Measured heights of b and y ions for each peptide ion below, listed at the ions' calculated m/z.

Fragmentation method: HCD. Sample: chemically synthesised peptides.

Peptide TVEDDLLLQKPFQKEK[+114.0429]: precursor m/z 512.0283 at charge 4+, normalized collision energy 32
201.123	49	b_2
261.156	16	y_1
330.166	7	b_3
390.198	5	y_2
420.575	2	y_9(3+)
445.193	12	b_4
445.740	10	y_6(2+)
509.788	33	y_7(2+)
518.293	17	y_3
560.220	30	b_5
573.817	18	y_8(2+)
630.359	81	y_9(2+)
646.352	7	y_4
673.304	13	b_6
686.901	48	y_10(2+)
743.443	7	y_11(2+)
786.388	4	b_7
793.420	9	y_5
800.956	9	y_12(2+)
858.470	7	y_13(2+)
890.473	100	y_6
1018.568	16	y_7
1259.711	1	y_9

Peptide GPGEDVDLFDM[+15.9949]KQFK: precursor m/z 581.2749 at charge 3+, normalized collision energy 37
147.113	42	y_1
155.081	100	b_2
212.103	40	b_3
294.181	43	y_2
341.146	15	b_4
349.189	19	y_5(2+)
406.702	8	y_6(2+)
422.240	31	y_3
456.173	11	b_5
480.236	16	y_7(2+)
536.778	19	y_8(2+)
550.335	30	y_4
594.292	17	y_9(2+)
643.826	11	y_10(2+)
670.268	14	b_7
697.370	33	y_5
701.340	12	y_11(2+)
765.861	4	y_12(2+)
783.352	4	b_8
794.372	24	y_13(2+)
812.397	59	y_6
959.466	56	y_7
1072.550	18	y_8
1187.577	26	y_9
1286.645	3	y_10

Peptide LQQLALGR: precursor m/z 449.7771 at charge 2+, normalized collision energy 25
175.119	2	y_1
232.140	11	y_2
242.150	47	b_2
329.206	2	y_6(2+)
345.224	10	y_3
370.208	13	b_3
393.235	6	y_7(2+)
416.262	26	y_4
483.293	2	b_4
529.346	31	y_5
554.330	1	b_5
657.404	100	y_6
785.463	4	y_7

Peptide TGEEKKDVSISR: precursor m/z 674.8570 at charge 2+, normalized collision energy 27
175.119	18	y_1
262.151	12	y_2
288.119	28	b_3
417.162	30	b_4
462.267	19	y_4
466.780	23	y_8(2+)
531.301	35	y_9(2+)
545.257	24	b_5
561.336	54	y_5
595.822	29	y_10(2+)
624.333	29	y_11(2+)
673.352	21	b_6
676.362	65	y_6
788.378	31	b_7
804.457	100	y_7
887.447	20	b_8
932.552	36	y_8
1061.595	14	y_9
1087.563	13	b_10

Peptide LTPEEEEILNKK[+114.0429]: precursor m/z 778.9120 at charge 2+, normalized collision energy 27
215.139	5	b_2
261.156	5	y_1
389.251	4	y_2
503.294	7	y_3
616.378	10	y_4
671.846	100	y_10(2+)
699.320	1	b_6
722.370	7	y_11(2+)
729.462	6	y_5
828.362	1	b_7
858.504	5	y_6
941.446	1	b_8
987.547	5	y_7
1116.589	7	y_8
1245.632	2	y_9
1342.685	11	y_10

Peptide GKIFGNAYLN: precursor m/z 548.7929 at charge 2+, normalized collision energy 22
133.061	86	y_1
186.124	8	b_2
246.145	33	y_2
299.208	6	b_3
409.208	7	y_3
426.224	6	b_8(2+)
446.276	15	b_4
480.245	4	y_4
482.766	7	b_9(2+)
503.298	2	b_5
594.288	1	y_5
617.341	3	b_6
651.310	9	y_6
688.378	14	b_7
798.378	7	y_7
851.441	55	b_8
911.462	4	y_8
964.525	100	b_9

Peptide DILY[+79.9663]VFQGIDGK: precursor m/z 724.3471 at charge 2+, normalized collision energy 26
147.113	2	y_1
204.134	9	y_2
229.118	45	b_2
319.161	19	y_3
342.202	19	b_3
432.245	3	y_4
489.267	33	y_5
585.232	31	b_4
610.292	100	y_10(2+)
617.325	12	y_6
666.834	1	y_11(2+)
684.300	14	b_5
764.394	38	y_7
831.369	5	b_6
863.462	47	y_8
959.427	4	b_7
1016.449	6	b_8
1106.492	62	y_9
1129.533	2	b_9
1219.576	30	y_10

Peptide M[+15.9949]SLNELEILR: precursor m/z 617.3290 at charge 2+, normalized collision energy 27
175.119	15	y_1
235.075	50	b_2
288.203	20	y_2
348.159	41	b_3
401.287	19	y_3
443.753	2	y_7(2+)
462.202	8	b_4
500.295	3	y_8(2+)
530.330	36	y_4
591.244	11	b_5
643.414	41	y_5
704.328	4	b_6
772.456	35	y_6
833.371	3	b_7
886.499	100	y_7
946.455	2	b_8
999.583	45	y_8
1059.539	2	b_9
1086.615	21	y_9